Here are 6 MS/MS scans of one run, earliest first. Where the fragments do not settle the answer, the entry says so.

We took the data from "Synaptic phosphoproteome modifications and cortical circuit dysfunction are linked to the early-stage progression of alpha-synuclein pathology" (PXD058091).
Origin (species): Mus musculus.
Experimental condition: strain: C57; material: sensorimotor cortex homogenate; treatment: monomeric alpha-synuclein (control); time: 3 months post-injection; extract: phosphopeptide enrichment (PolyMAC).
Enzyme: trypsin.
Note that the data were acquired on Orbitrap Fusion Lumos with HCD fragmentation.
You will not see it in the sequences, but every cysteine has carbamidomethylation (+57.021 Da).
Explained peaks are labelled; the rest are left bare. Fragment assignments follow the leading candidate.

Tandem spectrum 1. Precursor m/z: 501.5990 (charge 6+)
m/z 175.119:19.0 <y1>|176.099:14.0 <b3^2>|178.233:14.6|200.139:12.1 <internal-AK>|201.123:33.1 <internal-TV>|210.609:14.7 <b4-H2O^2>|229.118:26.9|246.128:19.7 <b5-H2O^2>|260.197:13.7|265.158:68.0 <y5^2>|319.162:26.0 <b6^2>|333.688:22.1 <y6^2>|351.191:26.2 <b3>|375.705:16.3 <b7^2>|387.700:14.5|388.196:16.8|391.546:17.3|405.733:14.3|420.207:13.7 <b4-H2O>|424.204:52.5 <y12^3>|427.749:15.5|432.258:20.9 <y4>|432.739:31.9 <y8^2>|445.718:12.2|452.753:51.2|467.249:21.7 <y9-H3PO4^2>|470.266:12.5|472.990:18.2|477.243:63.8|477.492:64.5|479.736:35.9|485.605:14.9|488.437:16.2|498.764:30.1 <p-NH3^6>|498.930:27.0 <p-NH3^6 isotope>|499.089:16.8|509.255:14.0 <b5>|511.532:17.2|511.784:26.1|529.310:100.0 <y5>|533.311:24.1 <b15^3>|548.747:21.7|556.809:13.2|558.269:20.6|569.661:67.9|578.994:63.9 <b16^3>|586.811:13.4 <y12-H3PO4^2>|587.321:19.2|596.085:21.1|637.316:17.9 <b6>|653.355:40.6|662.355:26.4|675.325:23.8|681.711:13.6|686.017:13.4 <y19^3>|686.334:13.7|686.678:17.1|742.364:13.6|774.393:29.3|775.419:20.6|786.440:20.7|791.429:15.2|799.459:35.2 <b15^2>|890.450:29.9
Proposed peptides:
1. RGHSAQIAKPIRPGQHPAAS[Phospho]PTHPGTVR (0.90)
Monoisotopic mass: 3003.5417 Da; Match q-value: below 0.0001; Protein's organism: Mus musculus; Neutral mass: 3003.550 Da

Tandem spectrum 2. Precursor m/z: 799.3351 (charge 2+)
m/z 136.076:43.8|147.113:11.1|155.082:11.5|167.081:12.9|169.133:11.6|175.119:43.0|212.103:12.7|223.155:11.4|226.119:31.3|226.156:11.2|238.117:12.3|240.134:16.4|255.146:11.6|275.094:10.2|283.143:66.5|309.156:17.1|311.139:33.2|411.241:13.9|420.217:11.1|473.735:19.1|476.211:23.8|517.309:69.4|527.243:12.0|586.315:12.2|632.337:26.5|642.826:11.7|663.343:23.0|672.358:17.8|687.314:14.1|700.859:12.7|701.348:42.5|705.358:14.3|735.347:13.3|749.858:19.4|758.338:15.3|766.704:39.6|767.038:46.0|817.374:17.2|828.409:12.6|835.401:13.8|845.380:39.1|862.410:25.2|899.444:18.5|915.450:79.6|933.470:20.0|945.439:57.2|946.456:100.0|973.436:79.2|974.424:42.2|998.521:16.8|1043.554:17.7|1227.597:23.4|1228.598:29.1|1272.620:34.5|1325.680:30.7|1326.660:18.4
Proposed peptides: no confident match
Neutral mass: 1596.656 Da

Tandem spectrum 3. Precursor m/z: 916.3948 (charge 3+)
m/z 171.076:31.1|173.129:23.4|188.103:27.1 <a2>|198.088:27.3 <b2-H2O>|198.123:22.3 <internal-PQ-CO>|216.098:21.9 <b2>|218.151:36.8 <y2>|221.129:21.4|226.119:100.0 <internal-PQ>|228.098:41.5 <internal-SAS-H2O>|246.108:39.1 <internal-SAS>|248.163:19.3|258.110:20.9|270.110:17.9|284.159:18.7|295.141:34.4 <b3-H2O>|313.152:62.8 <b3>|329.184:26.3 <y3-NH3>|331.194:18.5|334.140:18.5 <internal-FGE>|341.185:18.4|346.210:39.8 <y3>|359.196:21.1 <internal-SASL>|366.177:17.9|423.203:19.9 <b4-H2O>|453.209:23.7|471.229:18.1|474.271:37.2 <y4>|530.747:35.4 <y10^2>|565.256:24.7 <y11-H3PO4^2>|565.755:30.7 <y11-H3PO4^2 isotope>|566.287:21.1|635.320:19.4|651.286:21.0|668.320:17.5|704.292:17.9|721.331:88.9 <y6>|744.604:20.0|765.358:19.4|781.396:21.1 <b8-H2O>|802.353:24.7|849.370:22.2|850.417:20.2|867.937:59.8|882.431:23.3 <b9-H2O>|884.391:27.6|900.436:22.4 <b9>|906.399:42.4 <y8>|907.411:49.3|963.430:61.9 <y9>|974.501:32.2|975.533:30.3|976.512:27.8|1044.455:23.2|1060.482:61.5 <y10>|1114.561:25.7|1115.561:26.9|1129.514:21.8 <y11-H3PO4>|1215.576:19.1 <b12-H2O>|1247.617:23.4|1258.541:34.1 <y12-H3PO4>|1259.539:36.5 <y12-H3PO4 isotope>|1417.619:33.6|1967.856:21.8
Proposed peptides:
1. QSPQSASLTFGEGTES[Phospho]PGGQSCQQAK (0.65)
2. QSPQSAS[Phospho]LTFGEGTESPGGQSCQQAK (0.10)
3. QS[Phospho]PQSASLTFGEGTESPGGQSCQQAK (0.05)
4. QSPQS[Phospho]ASLTFGEGTESPGGQSCQQAK (0.05)
The doubt is over which residue is modified.
Protein's organism: Mus musculus; Neutral mass: 2746.163 Da

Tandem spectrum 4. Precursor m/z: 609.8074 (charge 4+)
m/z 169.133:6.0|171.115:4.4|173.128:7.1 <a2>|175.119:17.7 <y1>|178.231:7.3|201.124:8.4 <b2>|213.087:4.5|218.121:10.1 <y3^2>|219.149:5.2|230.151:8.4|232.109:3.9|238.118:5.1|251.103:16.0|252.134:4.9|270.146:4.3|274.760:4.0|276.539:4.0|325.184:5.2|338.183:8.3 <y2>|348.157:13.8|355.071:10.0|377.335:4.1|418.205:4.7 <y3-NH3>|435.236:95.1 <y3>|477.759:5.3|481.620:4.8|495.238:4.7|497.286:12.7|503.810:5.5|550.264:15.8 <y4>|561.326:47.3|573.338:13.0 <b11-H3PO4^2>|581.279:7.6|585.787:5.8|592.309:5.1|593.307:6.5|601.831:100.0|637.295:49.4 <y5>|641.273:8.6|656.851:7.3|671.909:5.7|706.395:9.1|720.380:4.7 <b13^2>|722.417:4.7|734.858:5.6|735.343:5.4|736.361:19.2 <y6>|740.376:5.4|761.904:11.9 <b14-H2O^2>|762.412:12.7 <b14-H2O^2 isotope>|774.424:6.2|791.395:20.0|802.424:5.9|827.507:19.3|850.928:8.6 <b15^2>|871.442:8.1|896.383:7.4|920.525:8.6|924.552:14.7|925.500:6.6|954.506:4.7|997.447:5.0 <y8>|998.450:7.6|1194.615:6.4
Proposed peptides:
1. VTKPNLTKPPS[Phospho]PVTCVSDPYR (0.70)
2. VTKPNLT[Phospho]KPPSPVTCVSDPYR (0.25)
The doubt is over which residue is modified.
Protein's organism: Mus musculus; Neutral mass: 2435.200 Da

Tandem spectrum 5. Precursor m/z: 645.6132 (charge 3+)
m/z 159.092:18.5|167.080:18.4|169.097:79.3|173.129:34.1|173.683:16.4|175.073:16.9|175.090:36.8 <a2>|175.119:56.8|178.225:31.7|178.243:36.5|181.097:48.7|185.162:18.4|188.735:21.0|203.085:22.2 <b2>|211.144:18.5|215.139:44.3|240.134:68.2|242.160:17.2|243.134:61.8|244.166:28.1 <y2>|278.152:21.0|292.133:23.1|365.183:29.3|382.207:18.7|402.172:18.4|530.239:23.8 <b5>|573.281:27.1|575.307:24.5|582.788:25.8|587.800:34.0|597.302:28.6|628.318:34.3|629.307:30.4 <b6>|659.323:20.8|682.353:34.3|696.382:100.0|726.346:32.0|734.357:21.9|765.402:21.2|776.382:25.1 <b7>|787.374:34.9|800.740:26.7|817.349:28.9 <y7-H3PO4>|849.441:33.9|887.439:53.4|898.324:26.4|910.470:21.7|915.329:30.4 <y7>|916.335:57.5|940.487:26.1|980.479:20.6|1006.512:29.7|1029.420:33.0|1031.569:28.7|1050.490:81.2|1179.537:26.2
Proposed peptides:
1. AMAQQVFMLDTQCS[Phospho]PK (0.85)
Monoisotopic mass: 1933.8137 Da; Protein's organism: Mus musculus; Neutral mass: 1933.818 Da

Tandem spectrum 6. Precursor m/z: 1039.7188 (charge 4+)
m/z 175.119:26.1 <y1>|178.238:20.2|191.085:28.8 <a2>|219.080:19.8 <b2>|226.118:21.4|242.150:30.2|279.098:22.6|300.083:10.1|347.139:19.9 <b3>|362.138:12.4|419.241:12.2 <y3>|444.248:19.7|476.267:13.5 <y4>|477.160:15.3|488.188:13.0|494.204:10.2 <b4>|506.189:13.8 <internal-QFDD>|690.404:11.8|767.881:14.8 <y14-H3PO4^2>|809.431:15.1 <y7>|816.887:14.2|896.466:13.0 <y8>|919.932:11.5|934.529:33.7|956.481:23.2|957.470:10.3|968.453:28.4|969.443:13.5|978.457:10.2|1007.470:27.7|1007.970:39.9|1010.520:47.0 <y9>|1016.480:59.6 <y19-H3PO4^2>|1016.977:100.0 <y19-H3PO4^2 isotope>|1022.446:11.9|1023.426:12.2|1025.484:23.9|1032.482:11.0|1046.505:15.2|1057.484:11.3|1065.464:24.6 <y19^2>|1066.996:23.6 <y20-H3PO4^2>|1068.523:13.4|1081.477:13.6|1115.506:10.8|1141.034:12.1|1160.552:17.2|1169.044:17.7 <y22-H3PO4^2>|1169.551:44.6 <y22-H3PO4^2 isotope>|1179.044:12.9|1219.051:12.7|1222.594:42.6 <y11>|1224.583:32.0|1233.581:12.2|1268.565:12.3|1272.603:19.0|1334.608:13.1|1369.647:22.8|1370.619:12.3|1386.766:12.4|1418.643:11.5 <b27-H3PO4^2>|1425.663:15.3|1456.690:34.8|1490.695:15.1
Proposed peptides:
1. SMQFDDSIGVLQANSQGFTPPGMDRSS[Phospho]PDNSPVHGMLR (0.70)
2. SMQFDDSIGVLQANSQGFTPPGMDRS[Phospho]SPDNSPVHGMLR (0.15)
The doubt is over which residue is modified.
Protein's organism: Mus musculus; Neutral mass: 4154.846 Da